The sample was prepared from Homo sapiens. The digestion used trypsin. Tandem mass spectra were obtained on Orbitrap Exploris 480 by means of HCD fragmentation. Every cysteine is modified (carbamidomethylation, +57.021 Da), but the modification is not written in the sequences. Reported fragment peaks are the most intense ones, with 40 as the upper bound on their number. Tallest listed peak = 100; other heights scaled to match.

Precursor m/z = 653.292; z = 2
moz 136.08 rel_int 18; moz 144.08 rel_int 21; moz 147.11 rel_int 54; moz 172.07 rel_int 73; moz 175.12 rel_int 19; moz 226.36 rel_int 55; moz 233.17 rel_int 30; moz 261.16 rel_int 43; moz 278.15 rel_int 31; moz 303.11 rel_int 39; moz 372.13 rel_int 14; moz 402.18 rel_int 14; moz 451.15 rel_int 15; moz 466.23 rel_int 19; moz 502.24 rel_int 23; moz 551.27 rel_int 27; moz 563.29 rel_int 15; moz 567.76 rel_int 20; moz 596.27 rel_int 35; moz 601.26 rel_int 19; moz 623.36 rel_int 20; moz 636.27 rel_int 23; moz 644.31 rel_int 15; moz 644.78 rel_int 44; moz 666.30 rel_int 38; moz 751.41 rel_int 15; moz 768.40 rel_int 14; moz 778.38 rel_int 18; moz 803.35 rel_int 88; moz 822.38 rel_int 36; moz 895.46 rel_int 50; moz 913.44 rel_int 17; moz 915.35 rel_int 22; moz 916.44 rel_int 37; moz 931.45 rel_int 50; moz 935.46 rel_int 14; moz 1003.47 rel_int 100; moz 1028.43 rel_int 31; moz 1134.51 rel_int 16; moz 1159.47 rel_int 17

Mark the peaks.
{"a2": 144.08, "y1": 147.11, "b2": 172.07, "y2": 278.15, "b3": 303.11, "b4-H2O": 372.13, "y6 2+": 402.18, "y8 2+": 502.24, "y4": 551.27, "y9 2+": 567.76, "y10 2+": 596.27, "prec-NH3 2+": 644.78, "y5": 666.30, "y6": 803.35, "b8": 915.35, "y7": 916.44, "y8": 1003.47, "b9": 1028.43, "y9": 1134.51, "b10": 1159.47}

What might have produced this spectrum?
NGMSLHDCLMK
Conf.: 0.99
Also possible: none in contention